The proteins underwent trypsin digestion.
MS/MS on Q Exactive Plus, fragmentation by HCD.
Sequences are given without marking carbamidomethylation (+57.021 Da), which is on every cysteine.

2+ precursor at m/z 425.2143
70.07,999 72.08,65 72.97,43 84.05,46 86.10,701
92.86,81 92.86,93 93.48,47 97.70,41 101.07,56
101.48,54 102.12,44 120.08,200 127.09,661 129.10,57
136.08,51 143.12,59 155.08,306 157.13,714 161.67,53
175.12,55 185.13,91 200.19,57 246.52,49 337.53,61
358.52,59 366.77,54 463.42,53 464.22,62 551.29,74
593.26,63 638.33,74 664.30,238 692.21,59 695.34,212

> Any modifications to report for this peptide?
No, none.

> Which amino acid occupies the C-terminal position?
Residue: arginine (R).

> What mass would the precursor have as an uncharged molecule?
848.414 Da, which is the difference m/z − 1.00728 multiplied by 2.

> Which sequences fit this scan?
GPGSTFAGR (0.95)

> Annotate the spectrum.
[(70.07, "imm. P"), (127.09, "a2"), (155.08, "b2"), (695.34, "y7"), (120.08, "imm. F"), (551.29, "y5"), (638.33, "y6"), (175.12, "y1")]

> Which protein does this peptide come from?
TonB-dependent receptor plug domain-containing protein (F7D13_08010, A0ABX6ELA2, Methylocystis rosea), residues 223 to 231; the same sequence is also encoded elsewhere (other genes: 1).

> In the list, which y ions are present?
y1, y5, y6 and y7.

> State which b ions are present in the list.
b2.

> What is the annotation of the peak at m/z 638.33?
mz=638.33; ion=y6; description=the last 6 residues (STFAGR), charge 1+